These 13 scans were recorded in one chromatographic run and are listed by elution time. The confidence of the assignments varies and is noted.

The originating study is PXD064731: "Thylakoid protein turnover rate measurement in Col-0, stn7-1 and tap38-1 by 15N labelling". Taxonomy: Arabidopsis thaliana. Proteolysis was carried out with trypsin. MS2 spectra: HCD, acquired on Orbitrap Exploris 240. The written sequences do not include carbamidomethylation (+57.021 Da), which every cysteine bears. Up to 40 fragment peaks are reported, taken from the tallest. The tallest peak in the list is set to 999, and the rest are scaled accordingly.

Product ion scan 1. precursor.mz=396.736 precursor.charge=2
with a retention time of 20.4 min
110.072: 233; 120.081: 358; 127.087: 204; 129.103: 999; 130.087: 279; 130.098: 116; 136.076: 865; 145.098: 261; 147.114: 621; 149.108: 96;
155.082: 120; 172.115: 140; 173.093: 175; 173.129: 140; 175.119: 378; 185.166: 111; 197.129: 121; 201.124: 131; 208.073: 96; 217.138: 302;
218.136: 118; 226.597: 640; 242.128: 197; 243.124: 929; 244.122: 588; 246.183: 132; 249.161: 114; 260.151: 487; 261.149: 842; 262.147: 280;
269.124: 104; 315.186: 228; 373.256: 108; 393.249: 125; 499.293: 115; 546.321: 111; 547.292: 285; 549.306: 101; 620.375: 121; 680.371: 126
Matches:
1) ATQVFVK (90%)
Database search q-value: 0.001 | Residues whose order the peaks leave open: A1-T2, Q3-V4
Fragment assignments:
110.072: 233 ?; 120.081: 358 Imm-F; 127.087: 204 ?; 129.103: 999 y(1)-H2O; 130.087: 279 y(1)-NH3; 130.098: 116 ?; 136.076: 865 ?; 145.098: 261 a(2); 147.114: 621 y(1); 149.108: 96 ?;
155.082: 120 b(2)-H2O; 172.115: 140 ?; 173.093: 175 b(2); 173.129: 140 ?; 175.119: 378 ?; 185.166: 111 ?; 197.129: 121 ?; 201.124: 131 ?; 208.073: 96 ?; 217.138: 302 ?;
218.136: 118 ?; 226.597: 640 ?; 242.128: 197 ?; 243.124: 929 ?; 244.122: 588 ?; 246.183: 132 y(2); 249.161: 114 ?; 260.151: 487 ?; 261.149: 842 ?; 262.147: 280 ?;
269.124: 104 ?; 315.186: 228 ?; 373.256: 108 ?; 393.249: 125 y(3); 499.293: 115 ?; 546.321: 111 ?; 547.292: 285 b(5); 549.306: 101 ?; 620.375: 121 y(5); 680.371: 126 ?

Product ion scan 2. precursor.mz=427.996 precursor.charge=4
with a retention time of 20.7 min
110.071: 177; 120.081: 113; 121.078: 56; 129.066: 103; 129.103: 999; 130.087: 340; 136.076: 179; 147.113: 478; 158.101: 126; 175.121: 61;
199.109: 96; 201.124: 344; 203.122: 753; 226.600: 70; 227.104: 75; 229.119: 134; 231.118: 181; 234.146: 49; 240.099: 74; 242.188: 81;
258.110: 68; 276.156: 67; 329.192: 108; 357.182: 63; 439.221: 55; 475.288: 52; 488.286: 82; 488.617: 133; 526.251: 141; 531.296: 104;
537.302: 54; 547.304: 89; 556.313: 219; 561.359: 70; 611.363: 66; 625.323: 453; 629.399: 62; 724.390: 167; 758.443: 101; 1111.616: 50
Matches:
1) VEQLKPGTTGHTLTVK (90%)
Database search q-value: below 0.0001 | Source protein: Uncharacterized protein At4g28440 (At4g28440, O49453) | Position in protein: 25-40 | Residues whose order the peaks leave open: L4-K5, P6-H11, L13-V15
Fragment assignments:
110.071: 177 Imm-H; 120.081: 113 ?; 121.078: 56 ?; 129.066: 103 ?; 129.103: 999 y(1)-H2O; 130.087: 340 y(1)-NH3; 136.076: 179 ?; 147.113: 478 y(1); 158.101: 126 ?; 175.121: 61 ?;
199.109: 96 ?; 201.124: 344 a(2); 203.122: 753 ?; 226.600: 70 ?; 227.104: 75 ?; 229.119: 134 b(2); 231.118: 181 ?; 234.146: 49 ?; 240.099: 74 ?; 242.188: 81 ?;
258.110: 68 ?; 276.156: 67 ?; 329.192: 108 ?; 357.182: 63 b(3); 439.221: 55 ?; 475.288: 52 ?; 488.286: 82 ?; 488.617: 133 ?; 526.251: 141 ?; 531.296: 104 ?;
537.302: 54 y(15)+++; 547.304: 89 y(11)-H2O++; 556.313: 219 y(11)++; 561.359: 70 y(5); 611.363: 66 y(12)-H2O++; 625.323: 453 b(12)++; 629.399: 62 ?; 724.390: 167 ?; 758.443: 101 ?; 1111.616: 50 y(11)

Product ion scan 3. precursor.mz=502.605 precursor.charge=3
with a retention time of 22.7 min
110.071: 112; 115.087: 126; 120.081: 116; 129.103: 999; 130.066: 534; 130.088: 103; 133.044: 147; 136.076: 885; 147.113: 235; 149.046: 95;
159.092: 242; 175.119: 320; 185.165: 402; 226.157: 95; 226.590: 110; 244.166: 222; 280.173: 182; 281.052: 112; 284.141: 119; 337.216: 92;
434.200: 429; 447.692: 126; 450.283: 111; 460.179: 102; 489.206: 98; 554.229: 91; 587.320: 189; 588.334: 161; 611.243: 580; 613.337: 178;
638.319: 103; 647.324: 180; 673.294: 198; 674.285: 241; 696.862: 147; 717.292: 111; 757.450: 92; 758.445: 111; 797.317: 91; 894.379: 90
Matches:
1) LVENLEKDDFRK (90%)
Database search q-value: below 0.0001 | Source protein: Probable aldo-keto reductase 4 (At1g60710, Q93ZN2) | Position in protein: 222-233 | Residues whose order the peaks leave open: E3-D9, F10-R11
Fragment assignments:
110.071: 112 ?; 115.087: 126 ?; 120.081: 116 Imm-F; 129.103: 999 y(1)-H2O; 130.066: 534 ?; 130.088: 103 y(1)-NH3; 133.044: 147 ?; 136.076: 885 ?; 147.113: 235 y(1); 149.046: 95 ?;
159.092: 242 ?; 175.119: 320 ?; 185.165: 402 a(2); 226.157: 95 ?; 226.590: 110 ?; 244.166: 222 ?; 280.173: 182 ?; 281.052: 112 ?; 284.141: 119 ?; 337.216: 92 ?;
434.200: 429 ?; 447.692: 126 ?; 450.283: 111 y(3); 460.179: 102 ?; 489.206: 98 ?; 554.229: 91 ?; 587.320: 189 ?; 588.334: 161 ?; 611.243: 580 ?; 613.337: 178 ?;
638.319: 103 y(10)-H2O++; 647.324: 180 y(10)++; 673.294: 198 ?; 674.285: 241 ?; 696.862: 147 y(11)++; 717.292: 111 ?; 757.450: 92 ?; 758.445: 111 ?; 797.317: 91 ?; 894.379: 90 ?

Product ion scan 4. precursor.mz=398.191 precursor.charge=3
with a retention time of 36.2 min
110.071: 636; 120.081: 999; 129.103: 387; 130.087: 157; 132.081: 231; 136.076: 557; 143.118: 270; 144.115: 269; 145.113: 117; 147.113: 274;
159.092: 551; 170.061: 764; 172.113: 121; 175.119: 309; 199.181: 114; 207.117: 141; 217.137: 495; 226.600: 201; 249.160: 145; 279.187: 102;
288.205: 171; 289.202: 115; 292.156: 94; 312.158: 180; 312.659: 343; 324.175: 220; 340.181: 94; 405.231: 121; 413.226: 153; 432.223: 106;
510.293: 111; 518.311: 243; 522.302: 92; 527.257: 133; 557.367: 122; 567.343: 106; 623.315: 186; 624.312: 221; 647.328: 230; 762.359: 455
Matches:
1) WMIDSFHTR (95%)
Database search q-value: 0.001 | Residues whose order the peaks leave open: W1-I3, S5-F6, H7-T8
Fragment assignments:
110.071: 636 Imm-H; 120.081: 999 Imm-F; 129.103: 387 ?; 130.087: 157 ?; 132.081: 231 ?; 136.076: 557 ?; 143.118: 270 ?; 144.115: 269 ?; 145.113: 117 ?; 147.113: 274 ?;
159.092: 551 Imm-W; 170.061: 764 ?; 172.113: 121 ?; 175.119: 309 y(1); 199.181: 114 ?; 207.117: 141 y(3)++; 217.137: 495 ?; 226.600: 201 ?; 249.160: 145 ?; 279.187: 102 ?;
288.205: 171 ?; 289.202: 115 ?; 292.156: 94 ?; 312.158: 180 ?; 312.659: 343 ?; 324.175: 220 ?; 340.181: 94 ?; 405.231: 121 ?; 413.226: 153 y(3); 432.223: 106 ?;
510.293: 111 ?; 518.311: 243 ?; 522.302: 92 ?; 527.257: 133 ?; 557.367: 122 ?; 567.343: 106 ?; 623.315: 186 ?; 624.312: 221 ?; 647.328: 230 y(5); 762.359: 455 y(6)

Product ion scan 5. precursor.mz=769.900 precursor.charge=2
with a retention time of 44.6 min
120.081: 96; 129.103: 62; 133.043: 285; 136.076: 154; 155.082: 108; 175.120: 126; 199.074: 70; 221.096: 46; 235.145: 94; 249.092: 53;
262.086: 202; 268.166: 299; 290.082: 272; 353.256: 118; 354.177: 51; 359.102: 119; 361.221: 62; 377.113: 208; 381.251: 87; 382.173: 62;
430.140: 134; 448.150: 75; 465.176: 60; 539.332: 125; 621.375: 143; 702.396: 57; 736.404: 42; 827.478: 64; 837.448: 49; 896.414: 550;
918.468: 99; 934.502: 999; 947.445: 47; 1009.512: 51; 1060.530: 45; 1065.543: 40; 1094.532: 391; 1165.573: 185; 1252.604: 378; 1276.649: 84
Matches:
1) YVPGLIPSTYGSER (90%)
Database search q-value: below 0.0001 | Residues whose order the peaks leave open: Y1-V2, P3-L5, P7-S8, T9-E13
Fragment assignments:
120.081: 96 ?; 129.103: 62 ?; 133.043: 285 ?; 136.076: 154 Imm-Y; 155.082: 108 ?; 175.120: 126 y(1); 199.074: 70 ?; 221.096: 46 ?; 235.145: 94 a(2); 249.092: 53 ?;
262.086: 202 ?; 268.166: 299 ?; 290.082: 272 ?; 353.256: 118 ?; 354.177: 51 ?; 359.102: 119 ?; 361.221: 62 ?; 377.113: 208 ?; 381.251: 87 ?; 382.173: 62 ?;
430.140: 134 ?; 448.150: 75 ?; 465.176: 60 ?; 539.332: 125 ?; 621.375: 143 ?; 702.396: 57 ?; 736.404: 42 ?; 827.478: 64 b(8); 837.448: 49 ?; 896.414: 550 y(8);
918.468: 99 ?; 934.502: 999 ?; 947.445: 47 ?; 1009.512: 51 y(9); 1060.530: 45 ?; 1065.543: 40 ?; 1094.532: 391 ?; 1165.573: 185 ?; 1252.604: 378 ?; 1276.649: 84 y(12)

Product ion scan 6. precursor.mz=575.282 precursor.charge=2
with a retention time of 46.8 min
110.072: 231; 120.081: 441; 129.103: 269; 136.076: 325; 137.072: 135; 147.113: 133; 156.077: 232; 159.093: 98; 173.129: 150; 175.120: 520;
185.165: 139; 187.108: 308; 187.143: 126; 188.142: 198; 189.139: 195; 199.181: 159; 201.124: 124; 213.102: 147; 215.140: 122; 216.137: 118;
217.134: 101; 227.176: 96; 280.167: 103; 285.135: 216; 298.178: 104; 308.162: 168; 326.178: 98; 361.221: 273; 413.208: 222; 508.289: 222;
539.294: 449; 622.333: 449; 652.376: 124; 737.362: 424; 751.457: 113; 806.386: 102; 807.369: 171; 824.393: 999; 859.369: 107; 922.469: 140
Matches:
1) [Gln->pyro-Glu]-QTISDNFSVR (99%)
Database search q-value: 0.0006 | Residues whose order the peaks leave open: Q1-I3, S8-V9
Fragment assignments:
110.072: 231 ?; 120.081: 441 Imm-F; 129.103: 269 ?; 136.076: 325 ?; 137.072: 135 ?; 147.113: 133 ?; 156.077: 232 ?; 159.093: 98 ?; 173.129: 150 int(IS-CO); 175.120: 520 y(1);
185.165: 139 ?; 187.108: 308 int(SV); 187.143: 126 int(TI-CO); 188.142: 198 ?; 189.139: 195 ?; 199.181: 159 ?; 201.124: 124 int(IS); 213.102: 147 ?; 215.140: 122 int(TI); 216.137: 118 ?;
217.134: 101 ?; 227.176: 96 ?; 280.167: 103 ?; 285.135: 216 ?; 298.178: 104 a(3); 308.162: 168 b(3)-H2O; 326.178: 98 ?; 361.221: 273 y(3); 413.208: 222 b(4); 508.289: 222 y(4);
539.294: 449 ?; 622.333: 449 y(5); 652.376: 124 ?; 737.362: 424 y(6); 751.457: 113 ?; 806.386: 102 y(7)-H2O; 807.369: 171 y(7)-NH3; 824.393: 999 y(7); 859.369: 107 ?; 922.469: 140 ?

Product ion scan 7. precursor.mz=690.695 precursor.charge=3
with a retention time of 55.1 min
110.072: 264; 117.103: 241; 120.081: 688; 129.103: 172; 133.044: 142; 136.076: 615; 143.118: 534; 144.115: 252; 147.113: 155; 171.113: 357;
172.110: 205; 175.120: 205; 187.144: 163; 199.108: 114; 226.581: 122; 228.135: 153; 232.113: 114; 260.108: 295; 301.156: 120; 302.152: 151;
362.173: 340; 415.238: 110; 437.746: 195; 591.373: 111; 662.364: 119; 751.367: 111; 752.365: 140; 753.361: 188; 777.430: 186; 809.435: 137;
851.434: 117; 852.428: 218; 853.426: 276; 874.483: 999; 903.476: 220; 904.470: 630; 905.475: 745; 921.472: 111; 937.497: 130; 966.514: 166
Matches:
1) VCPSHILNFQPGEAFVVR (90%)
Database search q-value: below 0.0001 | Residues whose order the peaks leave open: V1-C2, P3-N8, F9-Q10, G12-V17
Fragment assignments:
110.072: 264 Imm-H; 117.103: 241 ?; 120.081: 688 Imm-F; 129.103: 172 ?; 133.044: 142 Imm-C(cam); 136.076: 615 ?; 143.118: 534 ?; 144.115: 252 ?; 147.113: 155 ?; 171.113: 357 ?;
172.110: 205 ?; 175.120: 205 y(1); 187.144: 163 ?; 199.108: 114 ?; 226.581: 122 ?; 228.135: 153 ?; 232.113: 114 a(2); 260.108: 295 b(2); 301.156: 120 ?; 302.152: 151 ?;
362.173: 340 ?; 415.238: 110 ?; 437.746: 195 y(8)++; 591.373: 111 ?; 662.364: 119 int(PSHILN); 751.367: 111 ?; 752.365: 140 ?; 753.361: 188 ?; 777.430: 186 y(7); 809.435: 137 ?;
851.434: 117 ?; 852.428: 218 ?; 853.426: 276 ?; 874.483: 999 y(8); 903.476: 220 ?; 904.470: 630 ?; 905.475: 745 ?; 921.472: 111 b(8); 937.497: 130 ?; 966.514: 166 ?

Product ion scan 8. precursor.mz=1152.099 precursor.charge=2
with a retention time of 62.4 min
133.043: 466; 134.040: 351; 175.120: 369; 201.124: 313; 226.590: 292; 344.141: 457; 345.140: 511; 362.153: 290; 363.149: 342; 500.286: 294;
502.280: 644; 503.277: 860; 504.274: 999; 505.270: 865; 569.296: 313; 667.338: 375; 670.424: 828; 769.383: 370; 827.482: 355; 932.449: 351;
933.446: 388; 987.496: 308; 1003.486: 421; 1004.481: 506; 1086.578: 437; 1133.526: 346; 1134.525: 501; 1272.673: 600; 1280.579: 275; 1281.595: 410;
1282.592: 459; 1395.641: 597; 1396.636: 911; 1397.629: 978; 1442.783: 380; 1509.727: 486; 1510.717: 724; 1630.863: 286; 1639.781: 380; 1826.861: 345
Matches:
1) SLADQSASTGISVVDSDPIDVVK (90%)
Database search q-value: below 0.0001 | Residues whose order the peaks leave open: S1-L2, A3-A7, S8-T9, G10-I11, S12-V13, D15-D17, P18-K23
Fragment assignments:
133.043: 466 ?; 134.040: 351 ?; 175.120: 369 ?; 201.124: 313 b(2); 226.590: 292 ?; 344.141: 457 ?; 345.140: 511 ?; 362.153: 290 ?; 363.149: 342 ?; 500.286: 294 ?;
502.280: 644 ?; 503.277: 860 ?; 504.274: 999 ?; 505.270: 865 ?; 569.296: 313 ?; 667.338: 375 ?; 670.424: 828 y(6); 769.383: 370 ?; 827.482: 355 ?; 932.449: 351 ?;
933.446: 388 ?; 987.496: 308 y(9); 1003.486: 421 ?; 1004.481: 506 ?; 1086.578: 437 y(10); 1133.526: 346 ?; 1134.525: 501 ?; 1272.673: 600 y(12); 1280.579: 275 ?; 1281.595: 410 ?;
1282.592: 459 ?; 1395.641: 597 ?; 1396.636: 911 ?; 1397.629: 978 ?; 1442.783: 380 y(14); 1509.727: 486 ?; 1510.717: 724 ?; 1630.863: 286 y(16); 1639.781: 380 ?; 1826.861: 345 b(19)-NH3

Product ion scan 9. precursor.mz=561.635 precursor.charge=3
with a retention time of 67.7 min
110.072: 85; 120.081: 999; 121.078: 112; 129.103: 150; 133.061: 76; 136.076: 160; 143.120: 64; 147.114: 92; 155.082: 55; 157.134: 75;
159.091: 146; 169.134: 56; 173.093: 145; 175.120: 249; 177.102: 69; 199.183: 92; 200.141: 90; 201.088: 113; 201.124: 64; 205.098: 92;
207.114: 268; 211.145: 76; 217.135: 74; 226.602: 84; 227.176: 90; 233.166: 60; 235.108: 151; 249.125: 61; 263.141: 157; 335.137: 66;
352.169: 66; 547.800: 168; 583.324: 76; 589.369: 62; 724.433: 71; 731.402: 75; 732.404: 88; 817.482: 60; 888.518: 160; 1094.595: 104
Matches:
1) EALGFAPSWHLWLR (90%)
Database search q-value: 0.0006 | Residues whose order the peaks leave open: E1-A2, L3-F5, P7-W9, H10-L13
Fragment assignments:
110.072: 85 Imm-H; 120.081: 999 Imm-F; 121.078: 112 ?; 129.103: 150 ?; 133.061: 76 ?; 136.076: 160 ?; 143.120: 64 ?; 147.114: 92 ?; 155.082: 55 ?; 157.134: 75 ?;
159.091: 146 Imm-W; 169.134: 56 ?; 173.093: 145 a(2); 175.120: 249 y(1); 177.102: 69 int(GF-CO); 199.183: 92 ?; 200.141: 90 ?; 201.088: 113 b(2); 201.124: 64 ?; 205.098: 92 int(GF);
207.114: 268 ?; 211.145: 76 ?; 217.135: 74 ?; 226.602: 84 ?; 227.176: 90 ?; 233.166: 60 ?; 235.108: 151 ?; 249.125: 61 ?; 263.141: 157 ?; 335.137: 66 ?;
352.169: 66 ?; 547.800: 168 y(8)++; 583.324: 76 y(9)++; 589.369: 62 ?; 724.433: 71 y(5); 731.402: 75 ?; 732.404: 88 ?; 817.482: 60 ?; 888.518: 160 ?; 1094.595: 104 y(8)

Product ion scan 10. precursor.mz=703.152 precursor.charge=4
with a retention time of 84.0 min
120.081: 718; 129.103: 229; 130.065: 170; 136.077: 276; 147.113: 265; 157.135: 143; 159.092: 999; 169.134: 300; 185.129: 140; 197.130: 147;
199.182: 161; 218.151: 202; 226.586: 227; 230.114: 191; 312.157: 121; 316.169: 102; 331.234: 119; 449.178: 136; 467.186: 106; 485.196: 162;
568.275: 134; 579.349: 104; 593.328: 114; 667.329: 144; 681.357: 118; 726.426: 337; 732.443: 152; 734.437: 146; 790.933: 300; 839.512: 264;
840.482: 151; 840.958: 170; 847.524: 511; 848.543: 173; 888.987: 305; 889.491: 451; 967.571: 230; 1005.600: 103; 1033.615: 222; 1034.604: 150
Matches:
1) IIFRGFIWPVAAYREFLNGDLIAK (90%)
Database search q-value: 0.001 | Residues whose order the peaks leave open: I1-F6, P9-V10, A11-L21
Fragment assignments:
120.081: 718 Imm-F; 129.103: 229 y(1)-H2O; 130.065: 170 ?; 136.077: 276 Imm-Y; 147.113: 265 y(1); 157.135: 143 int(IA-CO); 159.092: 999 Imm-W; 169.134: 300 int(PV-CO); 185.129: 140 int(IA); 197.130: 147 int(PV);
199.182: 161 a(2); 218.151: 202 y(2); 226.586: 227 ?; 230.114: 191 ?; 312.157: 121 ?; 316.169: 102 ?; 331.234: 119 y(3); 449.178: 136 ?; 467.186: 106 ?; 485.196: 162 ?;
568.275: 134 ?; 579.349: 104 ?; 593.328: 114 ?; 667.329: 144 ?; 681.357: 118 ?; 726.426: 337 ?; 732.443: 152 ?; 734.437: 146 b(6); 790.933: 300 y(14)++; 839.512: 264 ?;
840.482: 151 ?; 840.958: 170 ?; 847.524: 511 b(7); 848.543: 173 ?; 888.987: 305 y(16)++; 889.491: 451 y(16)++ isotope; 967.571: 230 ?; 1005.600: 103 ?; 1033.615: 222 b(8); 1034.604: 150 ?

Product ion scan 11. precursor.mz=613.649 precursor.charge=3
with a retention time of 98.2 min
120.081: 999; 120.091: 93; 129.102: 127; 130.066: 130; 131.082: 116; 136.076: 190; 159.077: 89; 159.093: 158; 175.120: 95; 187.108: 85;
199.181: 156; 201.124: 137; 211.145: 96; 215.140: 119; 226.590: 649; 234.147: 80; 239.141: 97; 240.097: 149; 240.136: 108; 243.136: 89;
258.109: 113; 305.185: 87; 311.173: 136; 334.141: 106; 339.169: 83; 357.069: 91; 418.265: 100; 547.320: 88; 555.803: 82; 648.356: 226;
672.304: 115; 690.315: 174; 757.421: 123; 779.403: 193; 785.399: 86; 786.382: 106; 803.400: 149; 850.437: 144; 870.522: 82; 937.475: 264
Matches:
1) EQVFDAIVSAMTELASK (99%)
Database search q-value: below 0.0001 | Residues whose order the peaks leave open: E1-Q2, V3-A6, T12-E13, S16-K17
Fragment assignments:
120.081: 999 Imm-F; 120.091: 93 ?; 129.102: 127 y(1)-H2O; 130.066: 130 ?; 131.082: 116 int(SA-CO); 136.076: 190 ?; 159.077: 89 int(SA); 159.093: 158 ?; 175.120: 95 ?; 187.108: 85 int(VS);
199.181: 156 ?; 201.124: 137 y(4)-NH3++; 211.145: 96 ?; 215.140: 119 int(EL-CO); 226.590: 649 ?; 234.147: 80 y(2); 239.141: 97 ?; 240.097: 149 b(2)-H2O; 240.136: 108 ?; 243.136: 89 int(EL);
258.109: 113 b(2); 305.185: 87 y(3); 311.173: 136 ?; 334.141: 106 int(FDA); 339.169: 83 b(3)-H2O; 357.069: 91 ?; 418.265: 100 y(4); 547.320: 88 ?; 555.803: 82 ?; 648.356: 226 y(6);
672.304: 115 b(6)-H2O; 690.315: 174 b(6); 757.421: 123 ?; 779.403: 193 y(7); 785.399: 86 ?; 786.382: 106 ?; 803.400: 149 b(7); 850.437: 144 y(8); 870.522: 82 ?; 937.475: 264 y(9)

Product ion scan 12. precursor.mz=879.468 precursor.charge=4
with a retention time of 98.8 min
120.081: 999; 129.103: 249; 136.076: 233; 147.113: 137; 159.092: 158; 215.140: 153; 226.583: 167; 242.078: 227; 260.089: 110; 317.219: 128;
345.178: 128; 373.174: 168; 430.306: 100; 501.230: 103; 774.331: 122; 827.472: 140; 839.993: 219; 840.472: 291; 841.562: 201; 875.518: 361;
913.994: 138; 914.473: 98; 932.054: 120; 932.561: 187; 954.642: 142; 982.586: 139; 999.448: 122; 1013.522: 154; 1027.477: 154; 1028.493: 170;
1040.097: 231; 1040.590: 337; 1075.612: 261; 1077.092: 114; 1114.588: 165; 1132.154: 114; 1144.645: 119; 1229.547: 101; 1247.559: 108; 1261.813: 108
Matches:
1) EIKNGRLAMFAMLGFFIQAYVTGEGPVENLAK (60%)
2) something else (40%)
Fragment assignments:
120.081: 999 Imm-F; 129.103: 249 y(1)-H2O; 136.076: 233 Imm-Y; 147.113: 137 y(1); 159.092: 158 ?; 215.140: 153 a(2); 226.583: 167 ?; 242.078: 227 ?; 260.089: 110 ?; 317.219: 128 ?;
345.178: 128 ?; 373.174: 168 ?; 430.306: 100 ?; 501.230: 103 ?; 774.331: 122 ?; 827.472: 140 y(8); 839.993: 219 ?; 840.472: 291 ?; 841.562: 201 ?; 875.518: 361 ?;
913.994: 138 b(16)++; 914.473: 98 ?; 932.054: 120 ?; 932.561: 187 ?; 954.642: 142 ?; 982.586: 139 ?; 999.448: 122 ?; 1013.522: 154 y(10); 1027.477: 154 ?; 1028.493: 170 ?;
1040.097: 231 ?; 1040.590: 337 ?; 1075.612: 261 ?; 1077.092: 114 y(20)++; 1114.588: 165 y(11); 1132.154: 114 ?; 1144.645: 119 ?; 1229.547: 101 ?; 1247.559: 108 ?; 1261.813: 108 ?
Probably mixed in: DSGLQTGDPAGFTLADTLACGTVGHIIGVGVVLGLK [z=4] - b(3) 260.089 | y(3) 317.219 | b(4) 373.174 | y(4) 430.306 | b(8) 774.331 | y(9) 841.562 | y(10) 954.642 | b(11) 999.448 | y(13) 1261.813

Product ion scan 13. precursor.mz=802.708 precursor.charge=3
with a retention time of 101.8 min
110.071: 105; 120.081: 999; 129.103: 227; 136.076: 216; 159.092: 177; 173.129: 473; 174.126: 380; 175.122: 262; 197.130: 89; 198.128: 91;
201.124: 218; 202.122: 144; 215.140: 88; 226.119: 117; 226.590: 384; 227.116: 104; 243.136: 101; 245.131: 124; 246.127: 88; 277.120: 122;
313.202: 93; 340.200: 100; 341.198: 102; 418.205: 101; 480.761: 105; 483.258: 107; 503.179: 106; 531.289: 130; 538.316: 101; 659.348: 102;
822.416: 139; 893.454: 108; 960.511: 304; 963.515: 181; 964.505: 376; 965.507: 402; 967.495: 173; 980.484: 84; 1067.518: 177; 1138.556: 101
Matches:
1) [Gln->pyro-Glu]-QDFESDFIFGVASSAYQIEGGR (90%)
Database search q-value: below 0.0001 | Residues whose order the peaks leave open: Q1-E4, S5-V11, E19-G21
Fragment assignments:
110.071: 105 ?; 120.081: 999 Imm-F; 129.103: 227 ?; 136.076: 216 Imm-Y; 159.092: 177 ?; 173.129: 473 ?; 174.126: 380 ?; 175.122: 262 y(1); 197.130: 89 ?; 198.128: 91 ?;
201.124: 218 ?; 202.122: 144 ?; 215.140: 88 ?; 226.119: 117 ?; 226.590: 384 ?; 227.116: 104 ?; 243.136: 101 ?; 245.131: 124 ?; 246.127: 88 ?; 277.120: 122 ?;
313.202: 93 ?; 340.200: 100 ?; 341.198: 102 ?; 418.205: 101 y(4); 480.761: 105 ?; 483.258: 107 ?; 503.179: 106 b(4); 531.289: 130 y(5); 538.316: 101 ?; 659.348: 102 y(6);
822.416: 139 y(7); 893.454: 108 y(8); 960.511: 304 ?; 963.515: 181 ?; 964.505: 376 ?; 965.507: 402 ?; 967.495: 173 ?; 980.484: 84 y(9); 1067.518: 177 y(10); 1138.556: 101 y(11)